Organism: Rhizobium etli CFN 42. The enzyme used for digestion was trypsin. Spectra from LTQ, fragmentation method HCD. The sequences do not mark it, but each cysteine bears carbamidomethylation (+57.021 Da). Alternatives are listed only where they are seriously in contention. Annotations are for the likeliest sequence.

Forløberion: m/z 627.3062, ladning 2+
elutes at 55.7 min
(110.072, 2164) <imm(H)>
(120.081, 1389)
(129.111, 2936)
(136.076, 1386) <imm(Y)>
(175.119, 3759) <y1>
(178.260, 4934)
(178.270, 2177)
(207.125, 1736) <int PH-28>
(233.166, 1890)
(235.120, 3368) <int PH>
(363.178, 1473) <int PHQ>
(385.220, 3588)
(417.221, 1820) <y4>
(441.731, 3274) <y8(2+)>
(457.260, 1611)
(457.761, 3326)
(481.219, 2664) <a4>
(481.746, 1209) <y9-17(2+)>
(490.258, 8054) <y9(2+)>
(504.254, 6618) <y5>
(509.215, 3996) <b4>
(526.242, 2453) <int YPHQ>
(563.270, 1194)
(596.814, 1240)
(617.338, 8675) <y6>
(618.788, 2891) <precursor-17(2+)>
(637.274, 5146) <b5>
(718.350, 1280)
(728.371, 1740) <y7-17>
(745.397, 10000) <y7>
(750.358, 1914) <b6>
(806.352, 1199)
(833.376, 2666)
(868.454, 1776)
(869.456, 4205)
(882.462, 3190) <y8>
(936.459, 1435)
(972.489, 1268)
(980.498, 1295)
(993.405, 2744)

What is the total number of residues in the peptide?
11 residues.

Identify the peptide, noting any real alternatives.
[Gln->pyro-Glu]-QYPHQLSGGQR [very high, 99%]

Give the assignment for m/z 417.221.
The identity of the m/z 417.221 peak is y4: the last 4 residues (GGQR), charge 1+.

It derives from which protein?
Probable peptide ABC transporter, ATP-binding protein (RHE_PE00093, Q2K087), residues 172 to 182.

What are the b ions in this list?
b4, b5 and b6.